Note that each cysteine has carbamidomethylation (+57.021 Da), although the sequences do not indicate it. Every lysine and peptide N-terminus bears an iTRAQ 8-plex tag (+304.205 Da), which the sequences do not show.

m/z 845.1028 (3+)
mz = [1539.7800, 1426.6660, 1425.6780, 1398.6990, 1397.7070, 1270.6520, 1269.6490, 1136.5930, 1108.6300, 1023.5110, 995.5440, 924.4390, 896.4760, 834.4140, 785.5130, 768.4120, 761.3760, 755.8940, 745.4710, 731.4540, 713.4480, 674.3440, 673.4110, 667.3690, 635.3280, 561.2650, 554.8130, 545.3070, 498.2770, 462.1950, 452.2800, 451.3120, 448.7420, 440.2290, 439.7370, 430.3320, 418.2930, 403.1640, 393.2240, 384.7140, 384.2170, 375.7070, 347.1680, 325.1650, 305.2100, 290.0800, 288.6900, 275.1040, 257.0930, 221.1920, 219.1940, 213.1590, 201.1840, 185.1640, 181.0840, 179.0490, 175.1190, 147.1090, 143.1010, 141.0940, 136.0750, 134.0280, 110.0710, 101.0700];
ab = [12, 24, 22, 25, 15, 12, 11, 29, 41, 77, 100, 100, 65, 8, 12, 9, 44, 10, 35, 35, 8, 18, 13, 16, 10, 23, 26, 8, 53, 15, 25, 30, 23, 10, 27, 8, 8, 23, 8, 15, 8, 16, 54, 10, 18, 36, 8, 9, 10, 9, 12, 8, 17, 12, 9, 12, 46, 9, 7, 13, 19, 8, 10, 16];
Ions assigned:
m/z 101.0700: imm(Q)
m/z 136.0750: imm(Y)
m/z 175.1190: y1
m/z 185.1640: VI-CO internal
m/z 213.1590: VI internal
m/z 290.0800: CQ(deam) internal
m/z 305.2100: cleaved tag
m/z 347.1680: y3
m/z 403.1640: ICQ(deam) internal
m/z 452.2800: b1
m/z 462.1950: y4
m/z 561.2650: y5
m/z 667.3690: b3
m/z 674.3440: y6
m/z 761.3760: y7
m/z 768.4120: b4
m/z 896.4760: b5
m/z 924.4390: y8
m/z 995.5440: b6
m/z 1023.5110: y9
m/z 1108.6300: b7
m/z 1136.5930: y10
m/z 1397.7070: b9
m/z 1398.6990: b9 isotope
m/z 1425.6780: y12
Candidates, best first:
1) FTNTQVICQ(deam)IVYSLVDGDR (very likely)
Chemical formula: C104[13C]7H177N28[15N]O36S; Theoretical neutral mass: 2532.2837 Da; Error: +1.1 ppm; Cleavages seen: 15 of 18; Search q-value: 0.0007; Residues whose order the peaks leave open: T2-N3, C8-Q9, G17-D18

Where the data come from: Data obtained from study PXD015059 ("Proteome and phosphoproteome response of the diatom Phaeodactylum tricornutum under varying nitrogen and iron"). Organism: Phaeodactylum tricornutum. The sample: material: cells. The sample was digested using trypsin. The measurements were made on LTQ Orbitrap Velos.